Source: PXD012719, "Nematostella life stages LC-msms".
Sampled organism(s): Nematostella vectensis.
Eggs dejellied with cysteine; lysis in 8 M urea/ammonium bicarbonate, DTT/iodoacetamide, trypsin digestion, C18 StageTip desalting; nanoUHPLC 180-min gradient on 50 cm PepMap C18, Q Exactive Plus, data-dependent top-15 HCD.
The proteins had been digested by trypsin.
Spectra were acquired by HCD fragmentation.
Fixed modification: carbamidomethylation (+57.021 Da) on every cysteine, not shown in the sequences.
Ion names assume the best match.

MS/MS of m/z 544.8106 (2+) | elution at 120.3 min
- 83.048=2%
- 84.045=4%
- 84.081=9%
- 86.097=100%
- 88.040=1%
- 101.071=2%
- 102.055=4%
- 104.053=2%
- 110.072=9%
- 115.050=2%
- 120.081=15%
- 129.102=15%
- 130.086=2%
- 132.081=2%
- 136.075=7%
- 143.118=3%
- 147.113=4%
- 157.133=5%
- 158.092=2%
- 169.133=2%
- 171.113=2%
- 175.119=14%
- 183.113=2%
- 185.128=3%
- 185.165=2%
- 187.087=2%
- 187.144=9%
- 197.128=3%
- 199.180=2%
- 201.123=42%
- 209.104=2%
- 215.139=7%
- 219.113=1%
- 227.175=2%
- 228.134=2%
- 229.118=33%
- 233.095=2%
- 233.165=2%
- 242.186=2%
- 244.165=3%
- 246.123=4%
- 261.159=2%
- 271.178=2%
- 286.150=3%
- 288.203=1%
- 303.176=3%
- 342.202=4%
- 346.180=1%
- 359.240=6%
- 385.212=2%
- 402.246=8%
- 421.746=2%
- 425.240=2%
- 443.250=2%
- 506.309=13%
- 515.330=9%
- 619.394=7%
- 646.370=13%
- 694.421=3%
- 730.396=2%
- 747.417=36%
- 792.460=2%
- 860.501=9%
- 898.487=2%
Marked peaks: 175.119 y1 +R | 303.176 y2 +Q | 402.246 y3 +V | 515.330 y4 +L | 646.370 y5 +M | 747.417 y6 +T | 860.501 y7 +I | 229.118 b2 +DL | 342.202 b3 +I | 443.250 b4 +T | 158.092 y1-NH3 | 286.150 y2-NH3 | 730.396 y6-NH3 | 421.746 y7-H2O 2+ | 425.240 b4-H2O | 88.040 a1 | 201.123 a2 | 187.144 IT-CO internal | 197.128 IT-H2O internal | 199.180 LI-CO internal | 215.139 IT internal | 227.175 LI internal | 228.134 VQ internal | 233.095 TM internal | 346.180 ITM internal | 84.045 immonium Q-NH3 | 86.097 immonium L/I | 101.071 immonium Q | 104.053 immonium M
Best match: DLITMLVQR
Estimated confidence: 99%
PTMs: none
Precursor error: +0.6 ppm